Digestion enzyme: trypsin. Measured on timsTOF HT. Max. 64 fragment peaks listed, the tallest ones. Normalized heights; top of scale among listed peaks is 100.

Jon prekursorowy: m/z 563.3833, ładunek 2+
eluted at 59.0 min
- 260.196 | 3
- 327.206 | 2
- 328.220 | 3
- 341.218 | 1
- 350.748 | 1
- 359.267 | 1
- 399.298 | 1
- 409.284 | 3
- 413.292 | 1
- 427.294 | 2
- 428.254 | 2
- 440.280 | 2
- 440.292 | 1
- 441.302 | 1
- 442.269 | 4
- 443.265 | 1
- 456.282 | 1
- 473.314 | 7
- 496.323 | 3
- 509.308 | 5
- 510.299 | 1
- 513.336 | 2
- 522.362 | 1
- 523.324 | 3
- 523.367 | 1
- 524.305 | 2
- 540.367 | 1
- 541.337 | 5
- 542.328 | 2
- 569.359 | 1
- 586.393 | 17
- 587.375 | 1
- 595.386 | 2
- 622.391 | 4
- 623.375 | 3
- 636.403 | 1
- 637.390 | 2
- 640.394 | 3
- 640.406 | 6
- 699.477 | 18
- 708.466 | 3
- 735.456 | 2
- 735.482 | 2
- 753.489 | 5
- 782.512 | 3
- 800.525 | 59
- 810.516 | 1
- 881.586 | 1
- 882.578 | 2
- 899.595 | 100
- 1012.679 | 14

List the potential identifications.
IIVTLLNVLK - 99%

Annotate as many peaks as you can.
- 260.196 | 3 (y(2))
- 327.206 | 2 (int LNV)
- 328.220 | 3 (?)
- 341.218 | 1 (int LLN)
- 350.748 | 1 (?)
- 359.267 | 1 (y(3))
- 399.298 | 1 (a(4))
- 409.284 | 3 (b(4)-H2O)
- 413.292 | 1 (?)
- 427.294 | 2 (b(4))
- 428.254 | 2 (?)
- 440.280 | 2 (?)
- 440.292 | 1 (?)
- 441.302 | 1 (y(8)-H2O²⁺)
- 442.269 | 4 (int TLLN)
- 443.265 | 1 (?)
- 456.282 | 1 (y(4)-NH3)
- 473.314 | 7 (y(4))
- 496.323 | 3 (?)
- 509.308 | 5 (?)
- 510.299 | 1 (?)
- 513.336 | 2 (?)
- 522.362 | 1 (b(5)-H2O)
- 523.324 | 3 (?)
- 523.367 | 1 (?)
- 524.305 | 2 (?)
- 540.367 | 1 (?)
- 541.337 | 5 (?)
- 542.328 | 2 (?)
- 569.359 | 1 (y(5)-NH3)
- 586.393 | 17 (y(5))
- 587.375 | 1 (?)
- 595.386 | 2 (?)
- 622.391 | 4 (?)
- 623.375 | 3 (?)
- 636.403 | 1 (?)
- 637.390 | 2 (?)
- 640.394 | 3 (?)
- 640.406 | 6 (?)
- 699.477 | 18 (y(6))
- 708.466 | 3 (?)
- 735.456 | 2 (?)
- 735.482 | 2 (?)
- 753.489 | 5 (?)
- 782.512 | 3 (y(7)-H2O)
- 800.525 | 59 (y(7))
- 810.516 | 1 (?)
- 881.586 | 1 (y(8)-H2O)
- 882.578 | 2 (y(8)-NH3)
- 899.595 | 100 (y(8))
- 1012.679 | 14 (y(9))

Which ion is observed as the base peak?
The peak at m/z 899.595 is the ion y(8), which here means the last 8 residues (VTLLNVLK), charge 1+.

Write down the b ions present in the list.
b4.

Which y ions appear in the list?
y2, y3, y4, y5, y6, y7, y8 and y9.

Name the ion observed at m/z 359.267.
The signal at m/z 359.267 is annotated y(3): the last 3 residues (VLK), charge 1+.